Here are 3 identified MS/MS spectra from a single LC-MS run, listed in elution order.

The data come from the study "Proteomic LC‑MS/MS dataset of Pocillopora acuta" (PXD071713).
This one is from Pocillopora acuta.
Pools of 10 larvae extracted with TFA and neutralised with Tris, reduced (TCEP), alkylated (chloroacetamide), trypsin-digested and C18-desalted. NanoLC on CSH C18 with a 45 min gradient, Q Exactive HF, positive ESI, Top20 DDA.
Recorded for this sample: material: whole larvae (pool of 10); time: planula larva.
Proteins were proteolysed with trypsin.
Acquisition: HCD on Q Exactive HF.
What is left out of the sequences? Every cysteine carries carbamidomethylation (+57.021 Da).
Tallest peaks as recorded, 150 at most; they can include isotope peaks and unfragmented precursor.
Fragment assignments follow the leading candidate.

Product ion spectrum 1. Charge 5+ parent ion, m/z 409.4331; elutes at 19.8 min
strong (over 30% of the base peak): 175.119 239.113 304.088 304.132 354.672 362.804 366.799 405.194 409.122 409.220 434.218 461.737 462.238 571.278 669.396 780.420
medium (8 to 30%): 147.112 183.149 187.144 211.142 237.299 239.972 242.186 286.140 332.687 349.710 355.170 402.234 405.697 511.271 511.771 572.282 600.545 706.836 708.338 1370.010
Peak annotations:
* 175.12 = y1 +R
* 434.22 = y3 +MQ
* 571.28 = y4 +H
* 286.14 = y4²⁺
* 708.34 = y5 +H
* 354.67 = y5²⁺
* 405.19 = y6²⁺ +T
* 461.74 = y7²⁺ +I
* 511.27 = y8²⁺ +V
* 242.19 = b2 +IK
* 183.15 = int(PI-CO)
* 211.14 = int(PI)
* 239.11 = int(TH)
* 355.17 = y5²⁺ M+1
* 405.70 = y6²⁺ M+1
* 462.24 = y7²⁺ M+1
* 511.77 = y8²⁺ M+1
* 572.28 = y4 M+1
What it could be:
1. IKPKPIDTQVITHHMQR isolated at M+1 | almost certain
PTMs: none
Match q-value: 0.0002

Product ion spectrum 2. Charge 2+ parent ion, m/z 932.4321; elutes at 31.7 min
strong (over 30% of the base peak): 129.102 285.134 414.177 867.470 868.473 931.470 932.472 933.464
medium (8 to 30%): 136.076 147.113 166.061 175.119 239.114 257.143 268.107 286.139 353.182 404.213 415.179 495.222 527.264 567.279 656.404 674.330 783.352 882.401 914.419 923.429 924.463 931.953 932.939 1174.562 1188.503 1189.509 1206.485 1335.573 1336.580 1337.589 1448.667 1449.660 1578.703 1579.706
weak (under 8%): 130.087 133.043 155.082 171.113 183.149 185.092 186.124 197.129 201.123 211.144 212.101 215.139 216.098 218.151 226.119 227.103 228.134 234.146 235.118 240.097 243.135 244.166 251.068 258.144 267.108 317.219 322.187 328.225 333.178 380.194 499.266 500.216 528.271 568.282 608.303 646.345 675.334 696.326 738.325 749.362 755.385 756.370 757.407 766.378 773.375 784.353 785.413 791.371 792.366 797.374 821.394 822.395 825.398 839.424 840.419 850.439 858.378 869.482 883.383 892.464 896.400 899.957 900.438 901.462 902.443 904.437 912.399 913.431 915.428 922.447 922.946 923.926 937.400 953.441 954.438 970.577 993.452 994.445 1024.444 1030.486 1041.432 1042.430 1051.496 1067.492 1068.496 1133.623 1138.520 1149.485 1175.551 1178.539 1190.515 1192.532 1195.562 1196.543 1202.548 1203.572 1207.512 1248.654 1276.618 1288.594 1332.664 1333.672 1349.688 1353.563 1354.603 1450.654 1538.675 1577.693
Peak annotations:
* 147.11 = y1 +K
* 333.18 = y3 +GE
* 404.21 = y4 +A
* 567.28 = y5 +Y
* 696.33 = y6 +E
* 783.35 = y7 +S
* 912.40 = y8 +E
* 1041.43 = y9 +E
* 1188.50 = y10 +F
* 1335.57 = y11 +F
* 1448.67 = y12 +I
* 1577.69 = y13 +E
* 285.13 = b2 +FH
* 414.18 = b3 +E
* 527.26 = b4 +I
* 674.33 = b5 +F
* 821.39 = b6 +F
* 858.38 = b14²⁺
* 129.10 = y1-H2O
* 130.09 = y1-NH3
* 258.14 = y2-H2O
* 257.14 = a2
* 499.27 = a4
* 380.19 = int(HEI)
* 136.08 = Imm-Y
* 286.14 = b2 M+1
* 415.18 = b3 M+1
* 528.27 = b4 M+1
* 568.28 = y5 M+1
* 675.33 = b5 M+1
* 784.35 = y7 M+1
* 822.40 = b6 M+1
* 1042.43 = y9 M+1
* 1189.51 = y10 M+1
* 1190.52 = y10 M+2
* 1336.58 = y11 M+1
* 1337.59 = y11 M+2
* 1449.66 = y12 M+1
* 1450.65 = y12 M+2
* 1578.70 = y13 M+1
* 1579.71 = y13 M+2
What it could be:
1. FHEIFFEESEYAGEK isolated at M+2 | highly likely
PTMs: none
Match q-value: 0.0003

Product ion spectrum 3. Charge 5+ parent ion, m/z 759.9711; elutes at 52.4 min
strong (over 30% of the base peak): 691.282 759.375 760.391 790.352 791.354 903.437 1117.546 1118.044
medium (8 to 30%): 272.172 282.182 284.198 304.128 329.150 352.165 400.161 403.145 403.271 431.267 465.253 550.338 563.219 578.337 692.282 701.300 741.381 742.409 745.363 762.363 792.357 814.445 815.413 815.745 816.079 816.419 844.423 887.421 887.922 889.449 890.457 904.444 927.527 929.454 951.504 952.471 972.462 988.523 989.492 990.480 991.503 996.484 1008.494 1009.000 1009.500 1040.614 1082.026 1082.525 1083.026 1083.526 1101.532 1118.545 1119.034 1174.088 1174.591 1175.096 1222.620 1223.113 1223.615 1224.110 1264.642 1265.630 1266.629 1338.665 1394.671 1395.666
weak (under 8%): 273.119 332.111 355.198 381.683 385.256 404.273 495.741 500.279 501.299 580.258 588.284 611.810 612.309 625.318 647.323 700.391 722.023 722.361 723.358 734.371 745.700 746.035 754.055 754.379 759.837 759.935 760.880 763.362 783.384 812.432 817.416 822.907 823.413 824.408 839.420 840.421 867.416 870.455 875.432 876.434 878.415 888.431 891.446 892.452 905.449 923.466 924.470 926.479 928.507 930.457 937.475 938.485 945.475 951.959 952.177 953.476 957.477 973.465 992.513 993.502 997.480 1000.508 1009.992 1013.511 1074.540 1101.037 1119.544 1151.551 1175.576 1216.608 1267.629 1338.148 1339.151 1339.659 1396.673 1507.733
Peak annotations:
* 501.30 = y4
* 889.45 = y7 +ECV
* 988.52 = y8 +V
* 1265.63 = y10 +NY
* 1394.67 = y11 +E
* 1507.73 = y12 +I
* 754.38 = y12²⁺
* 822.91 = y13²⁺ +H
* 887.42 = y14²⁺ +E
* 951.96 = y15²⁺ +E
* 1008.49 = y16²⁺ +L
* 1082.03 = y17²⁺ +F
* 1117.55 = y18²⁺ +A
* 745.36 = y18³⁺
* 1174.09 = y19²⁺ +L
* 1222.62 = y20²⁺ +P
* 815.41 = y20³⁺
* 844.42 = y21³⁺ +S
* 1338.15 = y23²⁺ +GS
* 892.45 = y23³⁺
* 400.16 = b3 +DFH
* 563.22 = b4 +Y
* 691.28 = b5 +Q
* 790.35 = b6 +V
* 903.44 = b7 +L
* 990.48 = b8 +S
* 495.74 = b8²⁺
* 588.28 = b10²⁺ +QG
* 355.20 = y3-H2O
* 878.42 = y14-H2O²⁺
* 972.46 = b8-H2O
* 937.48 = b17-NH3²⁺
* 762.36 = a6
* 759.38 = precursor⁵⁺
* 273.12 = int(SQG)
* 282.18 = int(PLA)
* 692.28 = b5 M+1
* 745.70 = y18³⁺ M+1
* 746.04 = y18³⁺ M+2
* 763.36 = a6 M+1
* 791.35 = b6 M+1
* 792.36 = b6 M+2
* 815.75 = y20³⁺ M+1
* 816.08 = y20³⁺ M+2
* 816.42 = y20³⁺ M+3
* 823.41 = y13²⁺ M+1
* 887.92 = y14²⁺ M+1
* 888.43 = y14²⁺ M+2
* 890.46 = y7 M+1
* 904.44 = b7 M+1
* 905.45 = b7 M+2
* 973.47 = b8-H2O M+1
* 1009.00 = y16²⁺ M+1
* 1009.50 = y16²⁺ M+2
* 1082.53 = y17²⁺ M+1
* 1083.03 = y17²⁺ M+2
* 1083.53 = y17²⁺ M+3
* 1118.04 = y18²⁺ M+1
* 1118.55 = y18²⁺ M+2
* 1174.59 = y19²⁺ M+1
* 1175.10 = y19²⁺ M+2
* 1223.11 = y20²⁺ M+1
* 1223.62 = y20²⁺ M+2
* 1224.11 = y20²⁺ M+3
* 1266.63 = y10 M+1
* 1267.63 = y10 M+2
* 1395.67 = y11 M+1
* 1396.67 = y11 M+2
What it could be:
1. DFHYQVLSQGSSPLAFLEEHIENYVECVKEPK isolated at M+3 | almost certain
PTMs: only the fixed ones
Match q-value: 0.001